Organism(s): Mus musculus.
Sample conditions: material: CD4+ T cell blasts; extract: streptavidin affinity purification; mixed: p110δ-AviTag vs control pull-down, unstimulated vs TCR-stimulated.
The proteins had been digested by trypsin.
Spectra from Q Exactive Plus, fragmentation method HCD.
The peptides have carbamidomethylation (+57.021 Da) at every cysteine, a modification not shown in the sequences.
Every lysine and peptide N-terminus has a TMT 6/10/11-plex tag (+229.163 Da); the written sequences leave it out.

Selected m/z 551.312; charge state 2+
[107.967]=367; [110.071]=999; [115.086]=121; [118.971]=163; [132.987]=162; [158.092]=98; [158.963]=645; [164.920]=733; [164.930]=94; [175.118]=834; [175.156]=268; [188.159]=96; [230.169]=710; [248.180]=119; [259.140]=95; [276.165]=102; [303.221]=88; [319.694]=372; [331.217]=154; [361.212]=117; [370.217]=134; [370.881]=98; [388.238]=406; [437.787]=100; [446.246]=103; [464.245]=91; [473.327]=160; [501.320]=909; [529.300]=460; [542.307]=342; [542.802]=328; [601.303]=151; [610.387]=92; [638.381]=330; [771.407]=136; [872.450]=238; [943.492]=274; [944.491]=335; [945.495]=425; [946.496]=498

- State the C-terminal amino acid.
  R, arginine.

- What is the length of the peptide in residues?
  Residue count: 8.

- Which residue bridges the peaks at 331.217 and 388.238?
  The residue matching the gap of 57.021 is glycine (G), residue mass 57.021.

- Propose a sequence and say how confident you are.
  #1 TGIHTSTR [secure]

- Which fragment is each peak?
    110.07 imm(H)
  501.32 b3
  175.12 y1
  230.17 whole tag
  388.24 b2
  319.69 b4(2+)
  542.31 precursor-H2O(2+)
  638.38 b4
  542.80 precursor-NH3(2+)
  473.33 a3
  331.22 b1
  601.30 y5
  771.41 y7
  370.22 b5(2+)
  361.21 b5-H2O(2+)
  276.17 y2
  158.09 y1-NH3
  259.14 y2-NH3
  610.39 a4
  464.25 y4
  303.22 a1